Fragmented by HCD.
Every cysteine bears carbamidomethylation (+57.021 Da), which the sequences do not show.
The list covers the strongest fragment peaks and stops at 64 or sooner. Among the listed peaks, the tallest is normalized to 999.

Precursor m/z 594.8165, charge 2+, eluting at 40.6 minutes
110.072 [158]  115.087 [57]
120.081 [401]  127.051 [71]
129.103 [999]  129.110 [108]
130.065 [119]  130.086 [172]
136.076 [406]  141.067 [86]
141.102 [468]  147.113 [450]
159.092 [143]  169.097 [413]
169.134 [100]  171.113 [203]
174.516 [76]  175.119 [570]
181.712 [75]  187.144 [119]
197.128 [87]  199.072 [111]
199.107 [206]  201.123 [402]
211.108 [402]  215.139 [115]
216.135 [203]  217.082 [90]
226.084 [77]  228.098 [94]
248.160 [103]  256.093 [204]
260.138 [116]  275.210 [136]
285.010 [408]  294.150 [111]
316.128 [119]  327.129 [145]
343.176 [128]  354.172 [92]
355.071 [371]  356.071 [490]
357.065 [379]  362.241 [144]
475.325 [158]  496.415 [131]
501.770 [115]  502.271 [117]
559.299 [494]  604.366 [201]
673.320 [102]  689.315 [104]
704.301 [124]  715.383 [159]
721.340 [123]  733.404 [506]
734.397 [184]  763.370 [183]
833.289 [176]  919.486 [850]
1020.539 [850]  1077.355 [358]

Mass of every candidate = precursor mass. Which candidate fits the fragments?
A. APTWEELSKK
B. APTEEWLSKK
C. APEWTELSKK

Option A: APTWEELSKK. In terms of matched b and y ions, the counts are 10 for A, 8 for B and 8 for C.

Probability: 99%
Interpreted peaks:
129.103 y1-H2O
919.486 y7
1020.539 y8
733.404 y6
559.299 y9 2+
141.102 a2
147.113 y1
169.097 b2
604.366 y5
130.086 y1-NH3
475.325 y4
362.241 y3
159.092 imm. W
275.210 y2
502.271 y8-H2O 2+ isotope
501.770 y8-H2O 2+